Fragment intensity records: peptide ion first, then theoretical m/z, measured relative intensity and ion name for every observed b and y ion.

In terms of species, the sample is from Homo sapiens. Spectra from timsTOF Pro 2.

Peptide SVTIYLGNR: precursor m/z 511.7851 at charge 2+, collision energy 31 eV
288.16  73.4 (b3); 459.27  47.8 (y4); 564.30  80.5 (b5); 622.33  60.2 (y5); 735.41  100.0 (y6)
836.46  59.3 (y7)

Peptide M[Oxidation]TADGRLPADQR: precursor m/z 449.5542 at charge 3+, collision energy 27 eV
303.18  39.0 (y2); 381.18  40.0 (b7^2+); 418.20  14.9 (y3); 428.24  50.5 (y7^2+); 456.75  64.5 (y8^2+)
489.24  20.9 (y4); 514.27  33.6 (y9^2+); 549.79  100.0 (y10^2+); 586.29  30.5 (y5); 600.31  40.6 (y11^2+)
648.28  20.6 (b6); 699.38  22.5 (y6); 761.36  9.5 (b7)

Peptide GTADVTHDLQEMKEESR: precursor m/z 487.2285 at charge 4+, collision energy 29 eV
230.11  60.0 (b3); 391.19  34.8 (y3); 518.74  65.9 (y8^2+); 520.24  71.1 (y4); 632.80  43.0 (y10^2+)
648.33  48.1 (y5); 682.32  77.1 (b7); 701.33  100.0 (y11^2+); 779.37  34.8 (y6); 908.41  20.7 (y7)

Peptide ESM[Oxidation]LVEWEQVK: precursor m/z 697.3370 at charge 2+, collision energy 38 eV
374.24  82.2 (y3); 503.28  53.3 (y4); 689.36  88.9 (y5); 818.40  74.5 (y6); 917.47  94.4 (y7)
1030.56  73.3 (y8); 1177.59  12.2 (y9); 1247.56  100.0 (b10)

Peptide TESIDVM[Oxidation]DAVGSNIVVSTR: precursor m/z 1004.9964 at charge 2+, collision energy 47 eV
363.20  100.0 (y3); 462.27  62.7 (y4); 561.34  61.8 (y5); 645.31  59.8 (b6); 875.49  33.3 (y8)
932.52  49.0 (y9); 1077.48  32.3 (b10); 1221.53  30.4 (b12); 1364.68  59.8 (y13); 1578.78  37.3 (y15)

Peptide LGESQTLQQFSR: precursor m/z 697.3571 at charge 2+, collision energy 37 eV
262.15  36.2 (y2); 300.16  55.3 (b3); 387.19  100.0 (b4); 409.22  91.5 (y3); 515.25  25.5 (b5)
537.28  64.6 (y4); 616.29  37.6 (b6); 665.34  65.2 (y5); 778.42  34.7 (y6); 857.44  21.3 (b8)
879.47  76.6 (y7); 985.49  29.8 (b9); 1007.53  56.7 (y8); 1094.56  58.2 (y9); 1132.56  34.7 (b10)
1280.62  39.7 (y11)

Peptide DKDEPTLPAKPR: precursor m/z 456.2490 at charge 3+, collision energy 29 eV
272.17  21.0 (y2); 284.68  35.0 (y5^2+); 359.16  12.2 (b3); 400.27  29.7 (y3); 440.27  46.4 (y8^2+)
471.30  48.1 (y4); 488.20  30.6 (b4); 568.36  100.0 (y5); 585.25  23.0 (b5); 681.44  23.6 (y6)
686.30  23.3 (b6); 782.49  28.9 (y7); 799.38  14.6 (b7); 879.54  21.3 (y8); 1008.58  13.1 (y9)

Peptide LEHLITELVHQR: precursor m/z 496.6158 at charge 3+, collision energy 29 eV
243.13  34.1 (b2); 270.16  100.0 (y4^2+); 380.19  60.8 (b3); 440.24  76.7 (y3); 441.74  69.9 (y7^2+)
493.28  57.4 (b4); 498.29  44.9 (y8^2+); 539.30  64.2 (y4); 554.83  49.4 (y9^2+); 606.36  35.8 (b5)
623.36  68.8 (y10^2+); 652.39  27.8 (y5); 687.88  28.4 (y11^2+); 707.41  24.4 (b6); 781.43  42.6 (y6)
836.45  50.0 (b7); 882.48  67.6 (y7); 949.54  14.8 (b8); 995.56  27.8 (y8); 1108.65  35.8 (y9)